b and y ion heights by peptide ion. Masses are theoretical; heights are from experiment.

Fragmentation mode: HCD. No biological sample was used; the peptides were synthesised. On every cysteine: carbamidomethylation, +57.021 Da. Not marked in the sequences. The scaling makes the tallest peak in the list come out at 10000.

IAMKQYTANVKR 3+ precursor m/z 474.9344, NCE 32
175.12 ... 6899 "y_1"
185.13 ... 6079 "b_2"
258.67 ... 1059 "y_4^2"
294.18 ... 685 "y_5^2"
303.21 ... 2844 "y_2"
344.71 ... 781 "y_6^2"
402.28 ... 1974 "y_3"
418.72 ... 691 "b_7^2"
426.24 ... 1008 "y_7^2"
490.27 ... 1686 "y_8^2"
516.33 ... 5669 "y_4"
554.32 ... 10000 "y_9^2"
572.32 ... 1658 "b_5"
587.36 ... 7349 "y_5"
619.84 ... 4651 "y_10^2"
655.36 ... 9238 "y_11^2"
688.41 ... 6025 "y_6"
735.39 ... 1067 "b_6"
851.47 ... 7275 "y_7"
979.53 ... 8643 "y_8"
1107.63 ... 1194 "y_9"

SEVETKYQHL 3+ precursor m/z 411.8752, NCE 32
132.10 ... 1956 "y_1"
217.08 ... 7886 "b_2"
269.16 ... 10000 "y_2"
316.15 ... 400 "b_3"
337.67 ... 406 "b_6^2"
344.69 ... 1747 "y_5^2"
395.22 ... 2996 "y_6^2"
397.22 ... 1703 "y_3"
459.74 ... 1113 "y_7^2"
509.27 ... 1719 "y_8^2"
560.28 ... 6084 "y_4"
688.38 ... 2756 "y_5"
789.43 ... 5176 "y_6"
918.47 ... 1857 "y_7"

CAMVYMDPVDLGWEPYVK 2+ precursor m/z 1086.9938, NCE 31
147.11 ... 130 "y_1"
232.08 ... 4368 "b_2"
246.18 ... 730 "y_2"
363.12 ... 10000 "b_3"
409.24 ... 152 "y_3"
462.18 ... 1650 "b_4"
506.30 ... 4456 "y_4"
625.25 ... 466 "b_5"
635.34 ... 803 "y_5"
821.42 ... 438 "y_6"
878.44 ... 1331 "y_7"
991.52 ... 1156 "y_8"
1106.55 ... 633 "y_9"
1302.67 ... 2776 "y_11"
1417.70 ... 1104 "y_12"
1548.74 ... 867 "y_13"
1711.80 ... 644 "y_14"

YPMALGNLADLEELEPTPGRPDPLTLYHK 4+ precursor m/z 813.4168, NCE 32
147.11 ... 496 "y_1"
261.12 ... 94 "b_2"
284.17 ... 1373 "y_2"
392.16 ... 141 "b_3"
447.24 ... 581 "y_3"
463.20 ... 330 "b_4"
531.29 ... 414 "y_14^3"
542.30 ... 104 "y_9^2"
560.32 ... 217 "y_4"
576.29 ... 705 "b_5"
661.37 ... 311 "y_5"
697.38 ... 2402 "y_12^2"
747.35 ... 934 "b_7"
747.91 ... 422 "y_13^2"
796.43 ... 10000 "y_14^2"
860.43 ... 824 "b_8"
860.95 ... 2510 "y_15^2"
871.50 ... 1616 "y_7"
917.50 ... 1260 "y_16^2"
931.47 ... 693 "b_9"
982.02 ... 1042 "y_17^2"
986.53 ... 102 "y_8"
997.51 ... 162 "y_27^3"
1046.50 ... 3789 "b_10"
1083.58 ... 208 "y_9"
1103.08 ... 104 "y_19^2"
1159.58 ... 763 "b_11"
1160.59 ... 722 "y_20^2"
1288.62 ... 533 "b_12"
1309.68 ... 436 "y_23^2"
1393.76 ... 125 "y_12"
1394.73 ... 203 "y_25^2"
1417.67 ... 753 "b_13"

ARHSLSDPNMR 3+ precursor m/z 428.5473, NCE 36
175.12 ... 1389 "y_1"
183.11 ... 746 "b_3^2"
226.62 ... 1403 "b_4^2"
228.15 ... 1265 "b_2"
259.13 ... 857 "y_4^2"
283.16 ... 261 "b_5^2"
306.16 ... 804 "y_2"
326.68 ... 268 "b_6^2"
365.20 ... 2208 "b_3"
384.19 ... 284 "b_7^2"
420.20 ... 1637 "y_3"
452.24 ... 2986 "b_4"
517.26 ... 10000 "y_4"
565.32 ... 388 "b_5"
632.28 ... 327 "y_5"
652.35 ... 112 "b_6"
719.31 ... 595 "y_6"
767.38 ... 702 "b_7"
832.40 ... 61 "y_7"

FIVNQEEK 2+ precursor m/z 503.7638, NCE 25
147.11 ... 186 "y_1"
261.16 ... 4043 "b_2"
276.16 ... 266 "y_2"
324.15 ... 8 "y_5^2"
360.23 ... 320 "b_3"
373.69 ... 364 "y_6^2"
405.20 ... 166 "y_3"
430.23 ... 204 "y_7^2"
474.27 ... 51 "b_4"
533.26 ... 284 "y_4"
602.33 ... 41 "b_5"
647.30 ... 2194 "y_5"
731.37 ... 54 "b_6"
746.37 ... 10000 "y_6"
859.45 ... 652 "y_7"

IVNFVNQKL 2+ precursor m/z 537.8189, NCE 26
132.10 ... 256 "y_1"
213.16 ... 3833 "b_2"
260.20 ... 559 "y_2"
327.20 ... 1450 "b_3"
374.72 ... 55 "y_6^2"
388.26 ... 269 "y_3"
431.74 ... 397 "y_7^2"
472.27 ... 356 "b_8^2"
474.27 ... 667 "b_4"
481.28 ... 412 "y_8^2"
502.30 ... 1633 "y_4"
573.34 ... 257 "b_5"
601.37 ... 1901 "y_5"
687.38 ... 89 "b_6"
748.44 ... 1875 "y_6"
815.44 ... 201 "b_7"
862.48 ... 10000 "y_7"
943.54 ... 175 "b_8"
961.55 ... 1729 "y_8"

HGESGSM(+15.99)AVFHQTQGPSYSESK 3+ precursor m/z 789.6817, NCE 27
147.11 ... 3037 "y_1"
195.09 ... 6724 "b_2"
234.14 ... 6914 "y_2"
324.13 ... 2211 "b_3"
363.19 ... 1519 "y_3"
387.15 ... 1381 "b_8^2"
450.22 ... 3318 "y_4"
578.75 ... 2920 "b_11^2"
613.28 ... 1733 "y_5"
642.77 ... 7412 "b_12^2"
674.81 ... 6118 "y_12^2"
693.30 ... 4751 "b_13^2"
748.34 ... 4270 "y_13^2"
757.33 ... 5913 "b_14^2"
773.29 ... 2068 "b_8"
785.84 ... 3789 "b_15^2"
797.37 ... 4268 "y_7"
854.39 ... 7637 "y_8"
872.36 ... 2418 "b_9"
877.88 ... 2681 "b_17^2"
982.45 ... 2345 "y_9"
1019.43 ... 4685 "b_10"
1022.46 ... 4541 "y_19^2"
1067.45 ... 2664 "b_20^2"
1083.50 ... 10000 "y_10"
1086.98 ... 4241 "y_20^2"
1110.97 ... 1655 "b_21^2"
1115.49 ... 8271 "y_21^2"
1211.55 ... 3674 "y_11"
1348.61 ... 1924 "y_12"

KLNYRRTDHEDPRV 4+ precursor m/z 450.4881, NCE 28
118.09 ... 103 "y_1"
186.12 ... 65 "y_3^2"
349.86 ... 2017 "b_8^3"
371.24 ... 9912 "y_3"
376.69 ... 228 "y_6^2"
395.55 ... 135 "b_9^3"
438.56 ... 427 "b_10^3"
476.90 ... 10000 "b_11^3"
486.27 ... 183 "y_4"
519.92 ... 233 "y_12^3"
524.29 ... 693 "b_8^2"
557.62 ... 1447 "y_13^3"
561.29 ... 91 "b_13^3"
592.82 ... 163 "b_9^2"
615.31 ... 170 "y_5"
752.37 ... 1344 "y_6"

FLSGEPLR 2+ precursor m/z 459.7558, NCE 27
175.12 ... 150 "y_1"
261.16 ... 1577 "b_2"
329.68 ... 65 "y_6^2"
348.19 ... 198 "b_3"
385.26 ... 958 "y_3"
386.22 ... 55 "y_7^2"
514.30 ... 165 "y_4"
534.26 ... 21 "b_5"
571.32 ... 972 "y_5"
658.35 ... 10000 "y_6"
771.44 ... 824 "y_7"

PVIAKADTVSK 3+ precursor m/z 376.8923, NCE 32
147.11 ... 4204 "y_1"
197.13 ... 9961 "b_2"
234.14 ... 10000 "y_2"
255.18 ... 304 "b_5^2"
290.69 ... 818 "b_6^2"
310.21 ... 3474 "b_3"
333.21 ... 1602 "y_3"
348.21 ... 902 "b_7^2"
374.71 ... 5020 "y_7^2"
381.25 ... 1761 "b_4"
398.73 ... 463 "b_8^2"
410.23 ... 6777 "y_8^2"
434.26 ... 5205 "y_4"
448.27 ... 153 "b_9^2"
466.77 ... 6738 "y_9^2"
509.34 ... 391 "b_5"
516.31 ... 4912 "y_10^2"
549.29 ... 4197 "y_5"
580.38 ... 330 "b_6"
620.33 ... 9800 "y_6"
695.41 ... 231 "b_7"
748.42 ... 4829 "y_7"
796.46 ... 447 "b_8"
819.46 ... 8628 "y_8"
932.54 ... 428 "y_9"

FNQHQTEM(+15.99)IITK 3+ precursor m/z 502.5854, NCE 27
147.11 ... 1722 "y_1"
181.13 ... 23 "y_3^2"
237.67 ... 110 "y_4^2"
248.16 ... 3909 "y_2"
262.12 ... 2369 "b_2"
264.12 ... 290 "b_4^2"
311.19 ... 458 "y_5^2"
328.15 ... 605 "b_5^2"
361.24 ... 2140 "y_3"
375.71 ... 112 "y_6^2"
378.67 ... 453 "b_6^2"
390.18 ... 345 "b_3"
426.23 ... 236 "y_7^2"
443.20 ... 961 "b_7^2"
474.33 ... 1794 "y_4"
490.26 ... 243 "y_8^2"
516.71 ... 1530 "b_8^2"
558.79 ... 3242 "y_9^2"
573.26 ... 260 "b_9^2"
621.36 ... 2537 "y_5"
622.82 ... 1740 "y_10^2"
655.29 ... 353 "b_5"
679.84 ... 10000 "y_11^2"
750.41 ... 1052 "y_6"
756.34 ... 289 "b_6"
851.45 ... 1142 "y_7"
885.38 ... 374 "b_7"
979.51 ... 781 "y_8"
1032.42 ... 333 "b_8"
1116.57 ... 306 "y_9"
1145.50 ... 197 "b_9"

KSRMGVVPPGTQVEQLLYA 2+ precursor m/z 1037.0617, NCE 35
253.12 ... 1143 "y_2"
372.24 ... 278 "b_3"
503.28 ... 161 "b_4"
555.81 ... 309 "b_11^2"
560.30 ... 188 "b_5"
619.84 ... 2059 "b_12^2"
659.37 ... 1982 "b_6"
669.37 ... 2026 "b_13^2"
733.89 ... 2323 "b_14^2"
758.43 ... 10000 "b_7"
797.92 ... 4019 "b_15^2"
835.46 ... 191 "y_7"
854.46 ... 4219 "b_16^2"
855.49 ... 1007 "b_8"
911.01 ... 2299 "b_17^2"
929.50 ... 266 "y_17^2"
992.54 ... 815 "b_18^2"
1009.56 ... 396 "b_10"
1064.56 ... 235 "y_9"
1110.61 ... 434 "b_11"
1238.67 ... 429 "b_12"
1315.69 ... 809 "y_12"
1466.78 ... 341 "b_14"